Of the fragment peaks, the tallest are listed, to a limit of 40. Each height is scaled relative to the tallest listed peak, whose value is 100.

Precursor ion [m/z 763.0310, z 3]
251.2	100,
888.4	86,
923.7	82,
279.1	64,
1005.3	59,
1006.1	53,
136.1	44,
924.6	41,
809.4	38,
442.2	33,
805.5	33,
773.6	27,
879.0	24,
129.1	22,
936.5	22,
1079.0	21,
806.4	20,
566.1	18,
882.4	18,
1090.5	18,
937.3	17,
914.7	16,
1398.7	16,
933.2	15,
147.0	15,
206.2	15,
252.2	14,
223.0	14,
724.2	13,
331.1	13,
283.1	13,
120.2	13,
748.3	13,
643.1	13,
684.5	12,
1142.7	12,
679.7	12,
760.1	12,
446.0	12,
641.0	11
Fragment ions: 147.0 is y1 +K; 748.3 is y7; 805.5 is y8 +G; 936.5 is y9 +M; 1398.7 is y13; 773.6 is y14^2 +F; 809.4 is y15^2 +A; 888.4 is y17^2 +GT; 923.7 is y18^2 +A; 1005.3 is y19^2 +Y; 1079.0 is y20^2 +F; 279.1 is b2 +MF; 442.2 is b3 +Y; 129.1 is y1-H2O; 879.0 is y17-H2O^2; 251.2 is a2; 331.1 is y3 or y6^2; 120.2 is immonium F; 136.1 is immonium Y; 806.4 is y8+i
Likeliest peptide: MFYAGTAFSDFLMGSSKDLAK
Est. probability: 0.99
PTMs: none
Mass error: +0.5 ppm
Share of listed intensity explained: 68%
Cleavages seen: 11 of 20
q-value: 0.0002
Protein: Diacylglycerol kinase zeta (Dgkz, Q80UP3)
Location: 483-503
Species: Mus musculus
Residues whose order the peaks leave open: G5-T6, S9-L12, S15-A20

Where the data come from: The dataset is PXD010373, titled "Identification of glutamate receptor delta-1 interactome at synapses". The material is from Mus musculus. Recorded for this sample: strain: Swiss; material: brain synaptic membrane fraction; time: postnatal day 15; extract: immunoprecipitation, on-bead tryptic digest. The proteins were cleaved with trypsin. The peptide ions were fragmented by HCD; the mass spectrometer was Orbitrap Fusion Lumos. Fragment m/z values are accurate only to about 0.5.